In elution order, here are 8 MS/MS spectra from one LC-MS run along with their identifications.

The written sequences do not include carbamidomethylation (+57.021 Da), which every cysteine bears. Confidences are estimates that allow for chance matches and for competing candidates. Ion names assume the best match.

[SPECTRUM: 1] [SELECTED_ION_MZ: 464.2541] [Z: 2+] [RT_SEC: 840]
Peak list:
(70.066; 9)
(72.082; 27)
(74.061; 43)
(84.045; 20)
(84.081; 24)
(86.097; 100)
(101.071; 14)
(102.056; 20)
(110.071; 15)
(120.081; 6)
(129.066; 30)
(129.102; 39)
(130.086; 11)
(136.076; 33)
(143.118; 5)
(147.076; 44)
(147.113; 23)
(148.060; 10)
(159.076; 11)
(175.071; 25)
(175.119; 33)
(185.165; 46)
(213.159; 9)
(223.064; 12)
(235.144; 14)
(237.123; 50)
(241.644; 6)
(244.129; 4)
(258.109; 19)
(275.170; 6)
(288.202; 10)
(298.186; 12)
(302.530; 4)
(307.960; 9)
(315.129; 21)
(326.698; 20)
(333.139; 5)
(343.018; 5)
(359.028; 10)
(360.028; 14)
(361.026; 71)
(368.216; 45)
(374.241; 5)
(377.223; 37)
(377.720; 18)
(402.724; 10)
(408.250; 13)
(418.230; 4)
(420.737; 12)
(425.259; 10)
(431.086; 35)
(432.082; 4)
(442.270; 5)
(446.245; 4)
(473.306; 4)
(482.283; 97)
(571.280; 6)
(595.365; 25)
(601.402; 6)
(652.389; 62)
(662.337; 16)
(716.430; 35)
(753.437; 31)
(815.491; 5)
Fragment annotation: [(175.119, "y1"), (288.202, "y2"), (425.259, "y3"), (482.283, "y4"), (241.644, "y4^2+"), (595.365, "y5"), (298.186, "y5^2+"), (652.389, "y6"), (326.698, "y6^2+"), (753.437, "y7"), (377.223, "y7^2+"), (420.737, "y8^2+"), (175.071, "b2"), (333.139, "b4"), (368.216, "y7-H2O^2+"), (258.109, "b3-H2O"), (315.129, "b4-H2O"), (147.076, "a2"), (159.076, "int. TG"), (74.061, "T immonium"), (86.097, "L/I immonium"), (110.071, "H immonium")]
Possible peptides:
* SSTGIGHLR (prob. 0.99)
Modified residues: none
Matched intensity: 50%
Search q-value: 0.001

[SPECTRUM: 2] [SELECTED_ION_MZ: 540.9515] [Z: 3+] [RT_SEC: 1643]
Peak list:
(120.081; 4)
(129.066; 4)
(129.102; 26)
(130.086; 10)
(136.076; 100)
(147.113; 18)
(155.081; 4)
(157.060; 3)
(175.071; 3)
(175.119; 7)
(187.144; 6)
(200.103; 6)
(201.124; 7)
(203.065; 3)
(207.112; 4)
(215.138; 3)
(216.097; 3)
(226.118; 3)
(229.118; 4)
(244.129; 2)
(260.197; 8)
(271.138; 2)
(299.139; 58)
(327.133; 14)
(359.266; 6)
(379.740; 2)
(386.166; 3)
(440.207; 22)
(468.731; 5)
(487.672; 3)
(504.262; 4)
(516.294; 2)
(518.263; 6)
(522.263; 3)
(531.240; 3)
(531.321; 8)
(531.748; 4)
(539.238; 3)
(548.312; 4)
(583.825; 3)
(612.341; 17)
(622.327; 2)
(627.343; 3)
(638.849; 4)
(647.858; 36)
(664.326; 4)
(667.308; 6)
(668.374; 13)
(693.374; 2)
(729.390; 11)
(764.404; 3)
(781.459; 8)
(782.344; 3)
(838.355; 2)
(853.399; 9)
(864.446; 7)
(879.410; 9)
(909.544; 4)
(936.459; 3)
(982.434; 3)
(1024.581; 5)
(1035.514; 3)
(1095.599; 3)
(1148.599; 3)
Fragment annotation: [(147.113, "y1"), (260.197, "y2"), (359.266, "y3"), (531.321, "y5"), (668.374, "y6"), (781.459, "y7"), (909.544, "y8"), (1024.581, "y9"), (548.312, "y10^2+"), (583.825, "y11^2+"), (612.341, "y12^2+"), (647.858, "y13^2+"), (729.390, "y14^2+"), (327.133, "b2"), (129.102, "y1-H2O"), (130.086, "y1-NH3"), (638.849, "y13-H2O^2+"), (936.459, "b9-NH3"), (468.731, "b9-NH3^2+"), (299.139, "a2"), (129.066, "int. AG"), (200.103, "int. AGA"), (244.129, "int. DK"), (271.138, "int. AGAA"), (136.076, "Y immonium")]
Possible peptides:
* YYAGAADKIHGDVLK (prob. 0.99)
Modified residues: none
Matched intensity: 68%
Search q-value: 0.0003

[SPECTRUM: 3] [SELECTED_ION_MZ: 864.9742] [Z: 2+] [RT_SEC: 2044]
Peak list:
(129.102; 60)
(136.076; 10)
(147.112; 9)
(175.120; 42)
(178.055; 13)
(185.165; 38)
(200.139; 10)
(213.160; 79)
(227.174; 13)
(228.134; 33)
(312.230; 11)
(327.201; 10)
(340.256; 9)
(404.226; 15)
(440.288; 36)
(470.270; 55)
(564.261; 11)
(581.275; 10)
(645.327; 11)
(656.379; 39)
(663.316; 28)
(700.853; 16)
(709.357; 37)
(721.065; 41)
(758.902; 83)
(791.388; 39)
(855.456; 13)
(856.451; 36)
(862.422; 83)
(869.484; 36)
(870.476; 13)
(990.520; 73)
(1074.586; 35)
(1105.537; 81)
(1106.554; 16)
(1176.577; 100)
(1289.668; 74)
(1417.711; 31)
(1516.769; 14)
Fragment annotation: [(175.120, "y1"), (404.226, "y3"), (564.261, "y4"), (663.316, "y5"), (791.388, "y6"), (862.422, "y7"), (990.520, "y8"), (1105.537, "y9"), (1176.577, "y10"), (1289.668, "y11"), (645.327, "y11^2+"), (1417.711, "y12"), (709.357, "y12^2+"), (1516.769, "y13"), (758.902, "y13^2+"), (213.160, "b2"), (312.230, "b3"), (440.288, "b4"), (700.853, "y12-NH3^2+"), (185.165, "a2"), (856.451, "precursor-NH3^2+"), (200.139, "int. KA"), (228.134, "int. VQ"), (327.201, "int. VVQ")]
Possible peptides:
* LVVQLADKAQVCTQR (prob. 0.99)
Modified residues: only the fixed ones
Matched intensity: 73%
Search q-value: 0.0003

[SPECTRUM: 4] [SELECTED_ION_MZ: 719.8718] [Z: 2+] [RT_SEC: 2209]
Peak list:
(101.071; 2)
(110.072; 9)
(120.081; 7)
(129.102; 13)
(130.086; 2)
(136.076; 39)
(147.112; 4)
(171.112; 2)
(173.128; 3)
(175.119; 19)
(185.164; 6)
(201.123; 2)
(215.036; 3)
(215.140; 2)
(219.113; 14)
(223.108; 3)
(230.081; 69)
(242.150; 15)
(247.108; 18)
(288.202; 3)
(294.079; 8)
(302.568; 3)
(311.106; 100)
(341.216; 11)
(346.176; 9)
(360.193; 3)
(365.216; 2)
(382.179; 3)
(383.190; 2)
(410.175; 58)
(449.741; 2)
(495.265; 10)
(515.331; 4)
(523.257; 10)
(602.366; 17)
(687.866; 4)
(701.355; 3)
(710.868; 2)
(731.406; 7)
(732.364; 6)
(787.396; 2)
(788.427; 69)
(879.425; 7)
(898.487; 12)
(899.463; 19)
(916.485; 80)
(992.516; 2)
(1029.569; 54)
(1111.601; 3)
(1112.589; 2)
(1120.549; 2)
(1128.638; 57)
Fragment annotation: [(175.119, "y1"), (288.202, "y2"), (515.331, "y5"), (602.366, "y6"), (731.406, "y7"), (788.427, "y8"), (916.485, "y9"), (1029.569, "y10"), (1128.638, "y11"), (311.106, "b2"), (410.175, "b3"), (523.257, "b4"), (899.463, "y9-NH3"), (449.741, "y9-H2O^2+"), (1111.601, "y11-NH3"), (247.108, "b2-CH4SO"), (346.176, "b3-CH4SO"), (382.179, "a3"), (495.265, "a4"), (710.868, "precursor-H2O^2+"), (171.112, "int. AV"), (242.150, "int. IQ"), (341.216, "int. VIQ"), (360.193, "int. M(ox)VI"), (101.071, "Q immonium"), (136.076, "Y immonium")]
Possible peptides:
* YM(ox)VIQGESGAVIR (prob. 0.99)
Modified residues: oxidation on M2
Matched intensity: 76%
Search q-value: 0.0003

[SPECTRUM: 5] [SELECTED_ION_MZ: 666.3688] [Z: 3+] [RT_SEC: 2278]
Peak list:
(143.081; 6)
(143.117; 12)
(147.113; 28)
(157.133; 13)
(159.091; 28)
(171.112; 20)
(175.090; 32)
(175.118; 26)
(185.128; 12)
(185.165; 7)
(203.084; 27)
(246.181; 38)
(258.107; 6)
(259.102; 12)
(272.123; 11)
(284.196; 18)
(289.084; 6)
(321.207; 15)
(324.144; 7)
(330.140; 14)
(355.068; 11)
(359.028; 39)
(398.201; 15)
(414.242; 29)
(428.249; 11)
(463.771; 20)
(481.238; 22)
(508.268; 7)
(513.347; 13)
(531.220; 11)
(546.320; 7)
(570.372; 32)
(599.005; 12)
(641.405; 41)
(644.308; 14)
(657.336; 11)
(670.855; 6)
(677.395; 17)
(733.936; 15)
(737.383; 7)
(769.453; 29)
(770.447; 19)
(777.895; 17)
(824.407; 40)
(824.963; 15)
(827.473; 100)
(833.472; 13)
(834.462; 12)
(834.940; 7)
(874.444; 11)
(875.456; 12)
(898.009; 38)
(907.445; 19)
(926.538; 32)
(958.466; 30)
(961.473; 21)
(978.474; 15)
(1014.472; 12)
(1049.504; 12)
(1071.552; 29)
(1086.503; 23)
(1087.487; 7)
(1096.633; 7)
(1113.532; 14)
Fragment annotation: [(175.118, "y1"), (513.347, "y4"), (570.372, "y5"), (641.405, "y6"), (321.207, "y6^2+"), (770.447, "y7"), (827.473, "y8"), (414.242, "y8^2+"), (926.538, "y9"), (463.771, "y9^2+"), (1096.633, "y11"), (677.395, "y13^2+"), (733.936, "y14^2+"), (769.453, "y15^2+"), (833.472, "y16^2+"), (898.009, "y17^2+"), (599.005, "y17^3+"), (203.084, "b2"), (531.220, "b5"), (644.308, "b6"), (958.466, "b9"), (1071.552, "b10"), (824.963, "y16-NH3^2+"), (175.090, "a2"), (143.117, "int. GI-CO"), (171.112, "int. GI"), (258.107, "int. EQ"), (428.249, "int. LKEG")]
Possible peptides:
* AMEQALKEGIVGEAGPLKR (prob. 0.99)
Modified residues: none
Matched intensity: 55%
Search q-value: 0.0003
Further peaks fit a co-eluting peptide: LAWHSAGTFDVK (2+), giving y1 147.113, b2 185.128, y2 246.181, b4 508.268, y7 737.383, b8 824.407, y9 961.473, b10 1086.503

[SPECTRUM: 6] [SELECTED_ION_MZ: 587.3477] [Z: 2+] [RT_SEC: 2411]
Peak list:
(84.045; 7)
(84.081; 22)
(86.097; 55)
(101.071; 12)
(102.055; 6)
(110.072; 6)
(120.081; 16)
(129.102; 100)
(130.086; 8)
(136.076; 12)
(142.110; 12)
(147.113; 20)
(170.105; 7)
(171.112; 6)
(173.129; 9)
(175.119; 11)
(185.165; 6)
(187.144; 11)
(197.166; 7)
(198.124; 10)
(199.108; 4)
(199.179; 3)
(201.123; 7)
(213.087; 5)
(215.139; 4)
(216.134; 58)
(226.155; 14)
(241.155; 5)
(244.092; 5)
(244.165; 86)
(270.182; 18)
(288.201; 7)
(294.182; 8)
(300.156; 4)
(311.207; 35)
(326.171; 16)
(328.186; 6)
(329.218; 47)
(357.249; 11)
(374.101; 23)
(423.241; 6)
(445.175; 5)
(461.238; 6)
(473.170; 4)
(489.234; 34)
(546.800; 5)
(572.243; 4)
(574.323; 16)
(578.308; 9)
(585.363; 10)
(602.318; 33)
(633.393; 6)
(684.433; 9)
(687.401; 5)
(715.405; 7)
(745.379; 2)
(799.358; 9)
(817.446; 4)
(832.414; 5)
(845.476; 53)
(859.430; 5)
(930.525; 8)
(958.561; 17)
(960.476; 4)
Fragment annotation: [(147.113, "y1"), (244.165, "y2"), (357.249, "y3"), (633.393, "y5"), (845.476, "y7"), (423.241, "y7^2+"), (958.561, "y8"), (216.134, "b2"), (329.218, "b3"), (817.446, "b7"), (930.525, "b8"), (129.102, "y1-H2O"), (130.086, "y1-NH3"), (226.155, "y2-H2O"), (198.124, "b2-H2O"), (199.108, "b2-NH3"), (311.207, "b3-H2O"), (213.087, "int. PD"), (326.171, "int. LPD"), (489.234, "int. PDIY"), (602.318, "int. PDIYI"), (84.081, "K-NH3 immonium"), (86.097, "L/I immonium"), (136.076, "Y immonium")]
Possible peptides:
* SKLPDIYIPK (prob. 0.99)
Modified residues: none
Matched intensity: 68%
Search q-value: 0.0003

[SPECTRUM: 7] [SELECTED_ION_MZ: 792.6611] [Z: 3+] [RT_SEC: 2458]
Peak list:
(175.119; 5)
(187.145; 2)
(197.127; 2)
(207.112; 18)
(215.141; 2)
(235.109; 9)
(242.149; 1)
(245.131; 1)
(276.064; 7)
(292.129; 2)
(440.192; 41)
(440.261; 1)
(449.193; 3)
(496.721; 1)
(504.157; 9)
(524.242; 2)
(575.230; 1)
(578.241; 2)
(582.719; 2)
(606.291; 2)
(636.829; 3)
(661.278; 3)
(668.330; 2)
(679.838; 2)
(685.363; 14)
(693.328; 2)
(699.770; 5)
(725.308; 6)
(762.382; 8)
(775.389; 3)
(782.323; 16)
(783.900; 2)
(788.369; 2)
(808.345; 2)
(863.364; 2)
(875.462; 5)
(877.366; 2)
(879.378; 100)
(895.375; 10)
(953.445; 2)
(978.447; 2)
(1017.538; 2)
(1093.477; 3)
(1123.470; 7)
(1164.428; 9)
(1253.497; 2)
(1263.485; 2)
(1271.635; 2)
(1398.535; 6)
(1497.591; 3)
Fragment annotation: [(175.119, "y1"), (449.193, "y3"), (578.241, "y4"), (725.308, "y5"), (782.323, "y6"), (879.378, "y7"), (440.192, "y7^2+"), (978.447, "y8"), (1093.477, "y9"), (1253.497, "y10"), (235.109, "b2"), (292.129, "b3"), (693.328, "b7"), (808.345, "b8"), (895.375, "b9"), (496.721, "b10^2+"), (1123.470, "b11"), (1398.535, "b13"), (699.770, "b13^2+"), (1497.591, "b14"), (877.366, "b9-H2O"), (207.112, "a2"), (197.127, "int. VP"), (276.064, "int. CD"), (504.157, "int. PMCD")]
Possible peptides:
* AYGSGKEDSPMCDVPGFENCR (prob. 0.99)
Modified residues: only the fixed ones
Matched intensity: 77%
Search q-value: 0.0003

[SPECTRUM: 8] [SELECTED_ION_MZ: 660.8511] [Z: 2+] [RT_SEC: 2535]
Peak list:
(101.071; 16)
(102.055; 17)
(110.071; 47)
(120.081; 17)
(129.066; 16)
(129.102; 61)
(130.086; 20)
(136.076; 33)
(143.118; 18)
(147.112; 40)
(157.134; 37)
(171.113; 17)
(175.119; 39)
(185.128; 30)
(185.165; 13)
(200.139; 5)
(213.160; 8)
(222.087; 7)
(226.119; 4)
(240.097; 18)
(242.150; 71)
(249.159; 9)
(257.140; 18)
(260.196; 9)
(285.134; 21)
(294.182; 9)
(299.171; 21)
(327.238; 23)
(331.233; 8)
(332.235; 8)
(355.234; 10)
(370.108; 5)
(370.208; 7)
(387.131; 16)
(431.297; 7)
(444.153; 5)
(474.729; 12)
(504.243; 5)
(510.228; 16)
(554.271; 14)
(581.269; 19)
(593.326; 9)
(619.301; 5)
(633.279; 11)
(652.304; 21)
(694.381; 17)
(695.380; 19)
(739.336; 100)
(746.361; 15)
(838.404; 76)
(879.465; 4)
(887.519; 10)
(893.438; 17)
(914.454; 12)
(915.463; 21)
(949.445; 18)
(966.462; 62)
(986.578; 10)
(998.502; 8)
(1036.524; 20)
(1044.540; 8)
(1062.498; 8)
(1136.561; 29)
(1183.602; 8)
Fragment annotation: [(175.119, "y1"), (510.228, "y4"), (581.269, "y5"), (652.304, "y6"), (739.336, "y7"), (838.404, "y8"), (966.462, "y9"), (1136.561, "y11"), (185.128, "b2"), (242.150, "b3"), (355.234, "b4"), (474.729, "y9-H2O^2+"), (157.134, "a2"), (327.238, "a4"), (129.066, "int. AG"), (143.118, "int. LG-CO"), (171.113, "int. LG"), (299.171, "int. GLQ"), (101.071, "Q immonium"), (136.076, "Y immonium")]
Possible peptides:
* ALGLQVSAAGYDR (prob. 0.99)
Modified residues: none
Matched intensity: 52%
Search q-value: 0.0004

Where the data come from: For digestion, trypsin was used. MS/MS acquired on Q Exactive HF.